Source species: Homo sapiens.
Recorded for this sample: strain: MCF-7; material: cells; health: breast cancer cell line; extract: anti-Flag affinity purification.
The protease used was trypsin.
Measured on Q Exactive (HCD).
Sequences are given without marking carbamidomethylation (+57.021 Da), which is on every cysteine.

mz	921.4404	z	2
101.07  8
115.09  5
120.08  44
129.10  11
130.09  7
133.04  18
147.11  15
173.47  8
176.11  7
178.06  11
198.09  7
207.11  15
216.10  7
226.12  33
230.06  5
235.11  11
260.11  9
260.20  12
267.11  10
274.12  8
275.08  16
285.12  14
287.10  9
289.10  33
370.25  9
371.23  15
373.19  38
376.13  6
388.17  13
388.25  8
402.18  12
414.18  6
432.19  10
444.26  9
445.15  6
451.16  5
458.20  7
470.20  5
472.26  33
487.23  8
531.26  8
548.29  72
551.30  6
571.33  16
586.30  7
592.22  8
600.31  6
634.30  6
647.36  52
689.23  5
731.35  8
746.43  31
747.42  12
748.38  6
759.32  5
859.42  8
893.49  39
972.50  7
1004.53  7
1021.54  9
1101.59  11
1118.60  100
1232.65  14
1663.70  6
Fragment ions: 101.07 imm(Q) | 120.08 imm(F) | 129.10 y1-H2O+ | 130.09 y1-NH3+ | 133.04 imm(C(cam)) | 147.11 y1+ | 198.09 internal GGT-H2O | 207.11 a2+ | 216.10 internal GGT | 226.12 internal PQ | 235.11 b2+ | 260.11 internal VC | 260.20 y2+ | 274.12 b3-H2O+ | 275.08 internal CN | 289.10 internal CQ | 370.25 y3-H2O+ | 371.23 y3-NH3+ | 373.19 internal PQF | 376.13 internal TCN | 388.25 y3+ | 402.18 internal CQL | 432.19 b5-H2O+ | 472.26 internal PQFV | 487.23 internal VVCQ | 531.26 y4-NH3+ | 548.29 y4+ | 551.30 y9-NH3++ | 592.22 b6-H2O+ | 647.36 y5+ | 731.35 internal PQFVVC | 746.43 y6+ | 893.49 y7+ | 1004.53 y8-NH3+ | 1101.59 y9-NH3+ | 1118.60 y9+ | 1232.65 y10+
Putative peptide: FSGGTCNPQFVVCQLK
Match confidence: 0.99
Alternative assignments: none close
Molecular formula: C80H124N22O24S2
Calculated monoisotopic mass: 1840.8600 Da
Precursor mass error: +3.4 ppm
Matched intensity: 78%
Bonds covered: 10 of 15
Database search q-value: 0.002
Protein match: Phosphatidylinositol 3,4,5-trisphosphate 3-phosphatase and dual-specificity protein phosphatase PTEN (PTEN, P60484)
Position in protein: 206-221
Protein's organism: Homo sapiens
Precursor neutral mass: 1840.866 Da
Order not fixed by the main ion series: F1-S2, G3-C6, P8-Q9